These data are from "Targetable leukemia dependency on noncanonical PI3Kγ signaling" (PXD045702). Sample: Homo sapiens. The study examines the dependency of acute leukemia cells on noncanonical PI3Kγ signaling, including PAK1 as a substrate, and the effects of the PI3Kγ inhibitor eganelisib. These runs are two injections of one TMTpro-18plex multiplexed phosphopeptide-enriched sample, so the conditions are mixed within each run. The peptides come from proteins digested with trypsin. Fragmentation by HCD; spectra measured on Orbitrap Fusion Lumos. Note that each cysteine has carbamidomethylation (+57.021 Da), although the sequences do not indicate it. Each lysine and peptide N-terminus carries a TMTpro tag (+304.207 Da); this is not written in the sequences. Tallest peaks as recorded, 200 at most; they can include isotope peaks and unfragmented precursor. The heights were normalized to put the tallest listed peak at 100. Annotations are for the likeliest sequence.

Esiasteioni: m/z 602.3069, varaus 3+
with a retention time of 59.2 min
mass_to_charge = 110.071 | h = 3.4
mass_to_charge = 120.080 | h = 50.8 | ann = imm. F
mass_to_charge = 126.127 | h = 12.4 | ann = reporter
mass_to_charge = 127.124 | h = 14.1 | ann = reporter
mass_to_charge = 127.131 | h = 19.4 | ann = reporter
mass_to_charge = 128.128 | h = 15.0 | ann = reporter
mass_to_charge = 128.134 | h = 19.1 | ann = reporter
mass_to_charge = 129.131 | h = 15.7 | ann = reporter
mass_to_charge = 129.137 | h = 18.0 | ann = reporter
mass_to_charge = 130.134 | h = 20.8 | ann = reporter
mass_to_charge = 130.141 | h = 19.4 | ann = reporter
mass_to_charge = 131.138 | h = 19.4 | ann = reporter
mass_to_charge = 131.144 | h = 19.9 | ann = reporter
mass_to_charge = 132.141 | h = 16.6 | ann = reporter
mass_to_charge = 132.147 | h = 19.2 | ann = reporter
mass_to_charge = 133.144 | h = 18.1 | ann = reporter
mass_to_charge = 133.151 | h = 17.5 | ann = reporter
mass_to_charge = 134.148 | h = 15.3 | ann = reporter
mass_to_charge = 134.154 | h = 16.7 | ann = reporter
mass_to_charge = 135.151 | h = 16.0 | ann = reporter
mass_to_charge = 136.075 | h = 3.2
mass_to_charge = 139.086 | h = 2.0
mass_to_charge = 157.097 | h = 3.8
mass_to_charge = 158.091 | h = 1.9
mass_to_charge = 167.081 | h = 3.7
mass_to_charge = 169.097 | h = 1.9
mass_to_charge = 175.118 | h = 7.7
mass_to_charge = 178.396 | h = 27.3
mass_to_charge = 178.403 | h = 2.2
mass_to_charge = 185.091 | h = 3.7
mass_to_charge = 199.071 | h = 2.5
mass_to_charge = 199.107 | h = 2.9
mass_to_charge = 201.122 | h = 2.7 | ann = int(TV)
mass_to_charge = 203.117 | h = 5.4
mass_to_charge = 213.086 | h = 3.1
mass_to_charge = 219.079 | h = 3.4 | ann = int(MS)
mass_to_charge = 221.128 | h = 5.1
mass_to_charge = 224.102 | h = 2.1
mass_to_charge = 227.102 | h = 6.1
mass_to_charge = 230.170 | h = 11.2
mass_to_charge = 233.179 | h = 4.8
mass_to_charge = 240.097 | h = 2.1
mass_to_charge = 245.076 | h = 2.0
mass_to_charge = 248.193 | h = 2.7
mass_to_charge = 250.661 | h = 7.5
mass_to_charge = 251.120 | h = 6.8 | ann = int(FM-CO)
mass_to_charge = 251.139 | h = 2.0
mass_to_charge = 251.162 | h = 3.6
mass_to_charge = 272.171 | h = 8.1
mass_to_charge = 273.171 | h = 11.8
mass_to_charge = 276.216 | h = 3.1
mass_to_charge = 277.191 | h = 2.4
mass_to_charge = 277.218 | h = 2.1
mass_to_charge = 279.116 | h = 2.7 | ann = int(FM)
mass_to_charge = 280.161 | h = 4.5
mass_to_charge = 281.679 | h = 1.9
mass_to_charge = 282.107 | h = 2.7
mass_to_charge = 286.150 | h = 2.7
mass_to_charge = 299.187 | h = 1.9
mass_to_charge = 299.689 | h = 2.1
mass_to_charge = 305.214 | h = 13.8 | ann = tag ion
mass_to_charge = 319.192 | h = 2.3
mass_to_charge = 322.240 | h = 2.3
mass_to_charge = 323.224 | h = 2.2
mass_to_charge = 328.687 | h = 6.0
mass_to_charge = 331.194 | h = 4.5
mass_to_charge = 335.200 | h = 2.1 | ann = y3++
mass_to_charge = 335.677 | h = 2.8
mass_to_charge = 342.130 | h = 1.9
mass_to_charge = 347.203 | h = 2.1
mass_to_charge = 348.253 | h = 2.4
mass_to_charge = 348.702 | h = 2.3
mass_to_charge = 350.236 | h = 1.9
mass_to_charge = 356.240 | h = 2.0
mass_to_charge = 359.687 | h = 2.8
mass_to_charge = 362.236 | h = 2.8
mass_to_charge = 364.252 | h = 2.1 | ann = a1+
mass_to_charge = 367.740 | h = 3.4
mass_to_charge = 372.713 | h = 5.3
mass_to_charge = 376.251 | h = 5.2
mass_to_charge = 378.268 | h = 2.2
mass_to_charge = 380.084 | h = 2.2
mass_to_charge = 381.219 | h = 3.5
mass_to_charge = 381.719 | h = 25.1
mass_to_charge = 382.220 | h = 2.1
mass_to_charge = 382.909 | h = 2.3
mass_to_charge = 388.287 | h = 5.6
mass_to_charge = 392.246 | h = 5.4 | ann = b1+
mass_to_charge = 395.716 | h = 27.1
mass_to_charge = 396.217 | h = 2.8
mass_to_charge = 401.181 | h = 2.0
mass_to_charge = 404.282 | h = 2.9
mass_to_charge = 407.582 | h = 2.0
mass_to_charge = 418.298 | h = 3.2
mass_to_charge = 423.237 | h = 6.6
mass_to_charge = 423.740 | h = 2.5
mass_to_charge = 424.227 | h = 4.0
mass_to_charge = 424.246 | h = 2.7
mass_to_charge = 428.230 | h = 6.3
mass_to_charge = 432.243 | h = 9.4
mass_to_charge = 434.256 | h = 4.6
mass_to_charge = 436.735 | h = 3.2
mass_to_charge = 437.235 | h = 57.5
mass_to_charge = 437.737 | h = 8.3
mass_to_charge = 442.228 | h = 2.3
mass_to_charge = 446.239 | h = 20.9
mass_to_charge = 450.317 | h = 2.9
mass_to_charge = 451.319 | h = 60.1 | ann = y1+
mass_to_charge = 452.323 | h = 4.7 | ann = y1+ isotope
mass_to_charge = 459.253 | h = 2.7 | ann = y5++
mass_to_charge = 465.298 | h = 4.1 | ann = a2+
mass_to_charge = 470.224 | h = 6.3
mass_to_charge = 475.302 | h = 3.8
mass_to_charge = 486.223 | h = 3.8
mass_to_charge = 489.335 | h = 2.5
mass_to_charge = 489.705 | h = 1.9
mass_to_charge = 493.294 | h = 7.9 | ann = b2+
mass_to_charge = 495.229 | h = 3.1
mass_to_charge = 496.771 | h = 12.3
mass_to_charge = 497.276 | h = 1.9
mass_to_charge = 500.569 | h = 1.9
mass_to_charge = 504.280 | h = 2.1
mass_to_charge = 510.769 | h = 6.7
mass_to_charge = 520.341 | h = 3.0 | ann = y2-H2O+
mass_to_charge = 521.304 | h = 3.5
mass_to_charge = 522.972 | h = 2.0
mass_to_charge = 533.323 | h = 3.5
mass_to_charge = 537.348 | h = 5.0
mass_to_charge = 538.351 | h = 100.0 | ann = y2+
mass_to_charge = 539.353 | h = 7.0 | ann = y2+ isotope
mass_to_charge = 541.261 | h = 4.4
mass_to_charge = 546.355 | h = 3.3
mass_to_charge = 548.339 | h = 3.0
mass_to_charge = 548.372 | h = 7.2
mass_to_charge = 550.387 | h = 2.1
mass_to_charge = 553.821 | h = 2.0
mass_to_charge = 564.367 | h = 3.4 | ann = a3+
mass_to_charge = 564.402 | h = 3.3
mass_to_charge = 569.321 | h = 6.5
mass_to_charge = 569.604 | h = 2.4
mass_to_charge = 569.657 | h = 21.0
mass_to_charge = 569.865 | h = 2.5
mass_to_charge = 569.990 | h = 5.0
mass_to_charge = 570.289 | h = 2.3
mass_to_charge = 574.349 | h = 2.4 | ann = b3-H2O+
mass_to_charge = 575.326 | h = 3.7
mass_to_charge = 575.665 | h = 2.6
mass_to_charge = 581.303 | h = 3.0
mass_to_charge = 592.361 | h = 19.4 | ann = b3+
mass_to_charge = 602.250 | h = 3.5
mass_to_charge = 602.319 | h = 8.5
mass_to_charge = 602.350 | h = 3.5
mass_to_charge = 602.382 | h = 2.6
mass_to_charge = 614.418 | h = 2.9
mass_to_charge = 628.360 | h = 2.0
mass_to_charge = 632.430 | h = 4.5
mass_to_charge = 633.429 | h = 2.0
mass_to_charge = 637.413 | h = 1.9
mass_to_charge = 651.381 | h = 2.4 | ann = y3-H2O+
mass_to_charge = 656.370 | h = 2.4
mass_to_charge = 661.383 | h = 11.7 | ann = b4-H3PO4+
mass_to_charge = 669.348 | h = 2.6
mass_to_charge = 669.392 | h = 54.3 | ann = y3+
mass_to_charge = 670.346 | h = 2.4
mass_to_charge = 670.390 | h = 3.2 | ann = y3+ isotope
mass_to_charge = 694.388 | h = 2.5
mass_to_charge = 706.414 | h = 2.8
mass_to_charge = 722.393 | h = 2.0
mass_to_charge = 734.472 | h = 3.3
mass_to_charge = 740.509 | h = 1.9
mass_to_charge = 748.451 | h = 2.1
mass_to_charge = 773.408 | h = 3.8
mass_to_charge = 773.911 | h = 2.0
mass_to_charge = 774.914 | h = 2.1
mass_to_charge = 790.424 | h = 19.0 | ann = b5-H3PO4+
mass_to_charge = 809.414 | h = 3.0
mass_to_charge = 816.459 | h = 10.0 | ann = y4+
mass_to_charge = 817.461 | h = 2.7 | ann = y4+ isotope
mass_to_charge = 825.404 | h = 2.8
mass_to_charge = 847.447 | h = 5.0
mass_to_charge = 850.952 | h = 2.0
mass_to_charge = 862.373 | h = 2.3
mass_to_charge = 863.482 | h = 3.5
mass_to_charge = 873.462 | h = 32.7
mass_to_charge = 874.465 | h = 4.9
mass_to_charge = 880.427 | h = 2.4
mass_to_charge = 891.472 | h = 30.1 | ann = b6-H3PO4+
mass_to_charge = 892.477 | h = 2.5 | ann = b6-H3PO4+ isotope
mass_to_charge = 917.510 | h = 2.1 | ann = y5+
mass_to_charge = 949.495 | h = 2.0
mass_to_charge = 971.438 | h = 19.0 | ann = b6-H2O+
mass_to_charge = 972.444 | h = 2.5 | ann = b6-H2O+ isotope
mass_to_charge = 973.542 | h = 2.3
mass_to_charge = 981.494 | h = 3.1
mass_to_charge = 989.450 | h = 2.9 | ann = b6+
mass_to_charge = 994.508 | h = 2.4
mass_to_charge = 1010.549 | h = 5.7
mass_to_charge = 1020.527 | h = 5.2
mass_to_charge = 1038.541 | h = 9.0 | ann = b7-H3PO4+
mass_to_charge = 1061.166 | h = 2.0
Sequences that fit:
- STVS[Phospho]ETFMSK (99%)
PTMs: phosphorylation on S4
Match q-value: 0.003